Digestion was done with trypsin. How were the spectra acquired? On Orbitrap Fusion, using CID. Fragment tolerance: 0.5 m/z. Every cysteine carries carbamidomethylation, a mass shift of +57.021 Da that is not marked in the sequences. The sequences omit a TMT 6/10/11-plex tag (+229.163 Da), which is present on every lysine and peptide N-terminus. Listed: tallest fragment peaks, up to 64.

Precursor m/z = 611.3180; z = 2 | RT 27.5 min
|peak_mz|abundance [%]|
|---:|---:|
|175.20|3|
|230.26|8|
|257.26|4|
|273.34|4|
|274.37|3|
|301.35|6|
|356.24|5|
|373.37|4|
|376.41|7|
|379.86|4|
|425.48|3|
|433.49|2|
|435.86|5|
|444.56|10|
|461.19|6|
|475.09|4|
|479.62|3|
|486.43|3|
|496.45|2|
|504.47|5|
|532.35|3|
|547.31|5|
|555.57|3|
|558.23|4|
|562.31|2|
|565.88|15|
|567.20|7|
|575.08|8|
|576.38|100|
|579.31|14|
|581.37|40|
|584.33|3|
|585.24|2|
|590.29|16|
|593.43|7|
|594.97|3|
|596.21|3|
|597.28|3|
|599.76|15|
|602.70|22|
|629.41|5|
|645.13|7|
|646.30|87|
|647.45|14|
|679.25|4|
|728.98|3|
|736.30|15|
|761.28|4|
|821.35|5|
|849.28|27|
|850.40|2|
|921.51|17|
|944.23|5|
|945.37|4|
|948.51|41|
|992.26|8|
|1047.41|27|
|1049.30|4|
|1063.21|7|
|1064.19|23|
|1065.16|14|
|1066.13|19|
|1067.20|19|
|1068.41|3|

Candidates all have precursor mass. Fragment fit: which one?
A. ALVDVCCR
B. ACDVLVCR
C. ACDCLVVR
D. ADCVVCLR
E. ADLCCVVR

Answer: C

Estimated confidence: 99%
Peaks accounted for:
175.20,y1
257.26,y2-NH3
273.34,a1
301.35,b1
356.24,y3-NH3
373.37,y3
486.43,y4
558.23,b3-H2O
576.38,b3
629.41,y5-NH3
646.30,y5
647.45,y5 13C
736.30,b4
761.28,y6
821.35,a5
849.28,b5
850.40,b5 13C
921.51,y7
948.51,b6
1047.41,b7